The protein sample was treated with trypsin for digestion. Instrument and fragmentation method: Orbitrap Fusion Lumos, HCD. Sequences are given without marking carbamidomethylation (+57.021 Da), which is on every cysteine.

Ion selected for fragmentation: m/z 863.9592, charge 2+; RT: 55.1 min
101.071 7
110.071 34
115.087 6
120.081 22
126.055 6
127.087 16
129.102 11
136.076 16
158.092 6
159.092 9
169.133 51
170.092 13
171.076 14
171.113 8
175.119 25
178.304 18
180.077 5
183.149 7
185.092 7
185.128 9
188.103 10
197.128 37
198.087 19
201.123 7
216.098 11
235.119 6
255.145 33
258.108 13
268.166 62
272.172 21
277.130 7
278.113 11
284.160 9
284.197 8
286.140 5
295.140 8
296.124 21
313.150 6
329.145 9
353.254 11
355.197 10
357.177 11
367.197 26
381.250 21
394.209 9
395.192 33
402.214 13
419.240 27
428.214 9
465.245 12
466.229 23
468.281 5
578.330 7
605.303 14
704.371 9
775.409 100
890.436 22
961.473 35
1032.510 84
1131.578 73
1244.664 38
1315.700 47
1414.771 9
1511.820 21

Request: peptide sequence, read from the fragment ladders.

With m/z 863.9592 and charge 2+, the precursor has a neutral mass of 1725.904 Da.

y series, reading in from the C-terminus, initial value water plus a proton (19.018):
y1 175.119: +156.101 = R
y2 272.172: +97.053 = P
y3 419.240: +147.068 = F
y ion 605.303: +186.063 = a gap (could be W, or A + D, or E + G, in either order)
y ion 704.371: +99.068 = V
y ion 775.409: +71.038 = A
y ion 890.436: +115.027 = D
y ion 961.473: +71.037 = A
y ion 1032.510: +71.037 = A
y ion 1131.578: +99.068 = V
y ion 1244.664: +113.086 = L/I
y ion 1315.700: +71.036 = A
y ion 1414.771: +99.071 = V
y ion 1511.820: +97.049 = P
Subtracting the last y ion from MH+: 215.09 = a gap (could be N + T, or Q + S, in either order)

From a start of one proton (1.007), the b ions read from the N-terminal end:
b2 216.098: +215.091 = a gap (could be N + T, or Q + S, in either order)
b3 313.150: +97.052 = P

These steps get as far as [215.091 Da]PVALVAADAV[186.063 Da]FPR, leaving the gaps open. I and L are not distinguished.

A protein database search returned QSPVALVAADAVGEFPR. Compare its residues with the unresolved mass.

Gap 215.091 -> QS (215.091)
Gap 186.063 -> GE (186.064)
The peptide's calculated mass is 1725.905 Da.

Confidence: confident
Assignments: 175.119 = y1 | 272.172 = y2 | 419.240 = y3 | 605.303 = y5 | 704.371 = y6 | 775.409 = y7 | 890.436 = y8 | 961.473 = y9 | 1032.510 = y10 | 1131.578 = y11 | 1244.664 = y12 | 1315.700 = y13 | 1414.771 = y14 | 1511.820 = y15 | 216.098 = b2 | 313.150 = b3 | 158.092 = y1-NH3 | 255.145 = y2-NH3 | 402.214 = y3-NH3 | 198.087 = b2-H2O | 295.140 = b3-H2O | 296.124 = b3-NH3 | 394.209 = b4-H2O | 395.192 = b4-NH3 | 465.245 = b5-H2O | 466.229 = b5-NH3 | 578.330 = b6-H2O | 101.071 = a1 | 188.103 = a2 | 169.133 = PV-CO internal | 171.113 = VA internal | 185.092 = SP internal | 185.128 = AL internal | 197.128 = PV internal | 258.108 = AAD internal | 268.166 = PVA internal | 284.160 = SPV internal | 284.197 = VAL internal | 286.140 = DAV internal | 329.145 = AADA internal | 355.197 = SPVA internal | 357.177 = VAAD internal | 381.250 = PVAL internal | 120.081 = imm F